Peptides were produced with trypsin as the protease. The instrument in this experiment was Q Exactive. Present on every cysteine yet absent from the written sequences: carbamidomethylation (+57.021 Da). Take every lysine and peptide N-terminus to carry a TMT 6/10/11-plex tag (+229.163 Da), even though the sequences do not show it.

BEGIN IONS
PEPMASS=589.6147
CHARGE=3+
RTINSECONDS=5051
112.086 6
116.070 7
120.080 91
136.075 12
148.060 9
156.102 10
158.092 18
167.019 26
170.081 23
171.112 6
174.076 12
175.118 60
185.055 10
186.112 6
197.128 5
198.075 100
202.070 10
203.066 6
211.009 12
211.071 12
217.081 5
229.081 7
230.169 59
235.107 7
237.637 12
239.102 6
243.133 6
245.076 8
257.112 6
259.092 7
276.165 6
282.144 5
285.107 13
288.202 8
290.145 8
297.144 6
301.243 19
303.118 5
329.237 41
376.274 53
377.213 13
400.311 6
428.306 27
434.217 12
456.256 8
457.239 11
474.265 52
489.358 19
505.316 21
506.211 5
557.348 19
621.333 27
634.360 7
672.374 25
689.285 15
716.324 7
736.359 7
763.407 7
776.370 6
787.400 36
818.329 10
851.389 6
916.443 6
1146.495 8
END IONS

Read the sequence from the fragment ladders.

Precursor m/z 589.6147, charge 3+, neutral mass 1765.822 Da.

y ladder, starting at 19.018 for water plus a proton, read from the C-terminus:
y1 175.118: +156.100 = R
y2 276.165: +101.047 = T
y3 377.213: +101.048 = T
y4 474.265: +97.052 = P
y5 621.333: +147.068 = F
y6 736.359: +115.026 = D
y7 851.389: +115.030 = D
From the last y ion to the whole peptide (MH+): 915.44 = a gap (residues unknown)

b series, N-terminal residue first, counted from a proton (1.007):
b1 329.237: +328.230 = V with the terminal +229.16
b2 428.306: +99.069 = V
b3 557.348: +129.042 = E
b4 672.374: +115.026 = D
b5 787.400: +115.026 = D
b6 916.443: +129.043 = E
b8 1146.495: +230.052 = perhaps D + D

The peptide VVEDDEDDFPTTR is the match, with a theoretical mass of 1765.821 Da.

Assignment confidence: 0.99
Peak labels: 112.086 -> R-NH3 immonium | 120.080 -> F immonium | 158.092 -> y1-NH3 | 175.118 -> y1 | 217.081 -> ED-CO internal | 230.169 -> cleaved tag | 237.637 -> y4++ | 245.076 -> ED internal | 276.165 -> y2 | 301.243 -> a1 | 329.237 -> b1 | 377.213 -> y3 | 400.311 -> a2 | 428.306 -> b2 | 456.256 -> y4-H2O | 457.239 -> y4-NH3 | 474.265 -> y4 | 557.348 -> b3 | 621.333 -> y5 | 672.374 -> b4 | 736.359 -> y6 | 787.400 -> b5 | 851.389 -> y7 | 916.443 -> b6 | 1146.495 -> b8